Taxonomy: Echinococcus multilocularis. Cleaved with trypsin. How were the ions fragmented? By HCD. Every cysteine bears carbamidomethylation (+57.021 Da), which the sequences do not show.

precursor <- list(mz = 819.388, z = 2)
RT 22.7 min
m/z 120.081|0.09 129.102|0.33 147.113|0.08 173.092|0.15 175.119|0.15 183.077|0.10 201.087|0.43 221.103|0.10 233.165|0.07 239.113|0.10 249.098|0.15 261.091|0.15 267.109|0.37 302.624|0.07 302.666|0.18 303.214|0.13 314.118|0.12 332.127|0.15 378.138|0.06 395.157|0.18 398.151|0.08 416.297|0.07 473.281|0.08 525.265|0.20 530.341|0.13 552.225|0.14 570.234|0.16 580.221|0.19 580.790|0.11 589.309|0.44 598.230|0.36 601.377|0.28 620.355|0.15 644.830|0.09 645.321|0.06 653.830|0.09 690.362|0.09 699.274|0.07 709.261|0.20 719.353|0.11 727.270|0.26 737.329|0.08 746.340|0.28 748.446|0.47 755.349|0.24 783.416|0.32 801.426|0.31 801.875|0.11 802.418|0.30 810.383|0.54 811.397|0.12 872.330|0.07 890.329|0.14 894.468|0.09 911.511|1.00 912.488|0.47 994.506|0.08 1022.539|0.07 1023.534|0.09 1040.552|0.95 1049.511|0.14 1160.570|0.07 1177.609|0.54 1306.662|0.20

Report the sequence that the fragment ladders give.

The neutral mass calculated from the precursor m/z 819.388 and charge 2+ is 1636.761 Da.

y ladder, starting at 19.018 for water plus a proton, read from the C-terminus:
y1 147.113: +128.095 = K
y2 303.214: +156.101 = R
y3 416.297: +113.083 = L/I
y4 530.341: +114.044 = N
y5 601.377: +71.036 = A
y6 748.446: +147.069 = F
y7 911.511: +163.065 = Y
y8 1040.552: +129.041 = E
y9 1177.609: +137.057 = H
y10 1306.662: +129.053 = E
Subtracting the last y ion from MH+: 331.11 = a stretch that the mass alone does not identify

We read the b series from the N-terminus, starting from a proton (1.007):
b2 201.087: +200.080 = a mass that would fit A + E
b3 332.127: +131.040 = M
b5 598.230: +266.103 = a mass that would fit E + H
b6 727.270: +129.040 = E
b7 890.329: +163.059 = Y

So far the sequence reads [200.080]MEHEYFANLRK, with masses in place of the unread parts. Each L may be isoleucine.

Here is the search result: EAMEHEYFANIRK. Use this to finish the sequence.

200.080 = EA (calculated 200.080)
Whole peptide: calculated 1636.767 Da, measured 1636.761.

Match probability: 99%
Peak identities: 120.081 = F immonium, 129.102 = y1-H2O, 147.113 = y1, 173.092 = a2, 183.077 = b2-H2O, 201.087 = b2, 239.113 = int EH-CO, 249.098 = int EH-H2O, 261.091 = int ME, 267.109 = int EH, 303.214 = y2, 314.118 = b3-H2O, 332.127 = b3, 398.151 = int MEH, 416.297 = y3, 530.341 = y4, 570.234 = a5, 580.221 = b5-H2O, 580.790 = y9-NH3(2+), 589.309 = y9(2+), 598.230 = b5, 601.377 = y5, 644.830 = y10-H2O(2+), 645.321 = y10-NH3(2+), 653.830 = y10(2+), 699.274 = a6, 709.261 = b6-H2O, 719.353 = y11(2+), 727.270 = b6, 737.329 = b12-H2O(2+), 746.340 = b12(2+), 748.446 = y6, 810.383 = parent-H2O(2+), 872.330 = b7-H2O, 890.329 = b7, 911.511 = y7, 1022.539 = y8-H2O, 1023.534 = y8-NH3, 1040.552 = y8, 1177.609 = y9, 1306.662 = y10